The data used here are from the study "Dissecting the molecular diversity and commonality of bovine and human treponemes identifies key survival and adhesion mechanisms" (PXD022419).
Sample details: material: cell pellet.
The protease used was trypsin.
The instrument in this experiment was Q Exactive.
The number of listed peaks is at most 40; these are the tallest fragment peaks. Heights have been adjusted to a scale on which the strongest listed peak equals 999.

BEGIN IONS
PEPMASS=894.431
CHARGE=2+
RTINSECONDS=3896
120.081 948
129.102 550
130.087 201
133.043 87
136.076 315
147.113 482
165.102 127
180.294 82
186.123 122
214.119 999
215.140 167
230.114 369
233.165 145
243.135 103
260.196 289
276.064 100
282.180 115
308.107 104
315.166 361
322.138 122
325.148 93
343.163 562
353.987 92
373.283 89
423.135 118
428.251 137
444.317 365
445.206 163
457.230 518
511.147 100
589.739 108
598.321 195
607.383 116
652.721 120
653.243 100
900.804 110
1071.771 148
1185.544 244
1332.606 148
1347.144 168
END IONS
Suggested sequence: GGVELFC[Carbamidomethyl]DSESYAILK [99%]
Mods: carbamidomethylation on C7 | Explained intensity: 71% | Backbone bonds with an ion: 9 of 15 | Precursor neutral mass: 1786.847 Da | Residues whose order the peaks leave open: G1-V3, C7-S11
Explained peaks:
ion	m/z
y1	147.113
y2	260.196
y3	373.283
y4	444.317
y5	607.383
y10	1185.544
y11	1332.606
b3	214.119
b4	343.163
y1-H2O	129.102
y1-NH3	130.087
b4-H2O	325.148
a3	186.123
a4	315.166
internal EL-CO	215.140
internal EL	243.135
internal C[Carbamidomethyl]D	276.064
internal FC[Carbamidomethyl]	308.107
internal SYA	322.138
internal FC[Carbamidomethyl]D	423.135
Imm-F	120.081
Imm-C(cam)	133.043
Imm-Y	136.076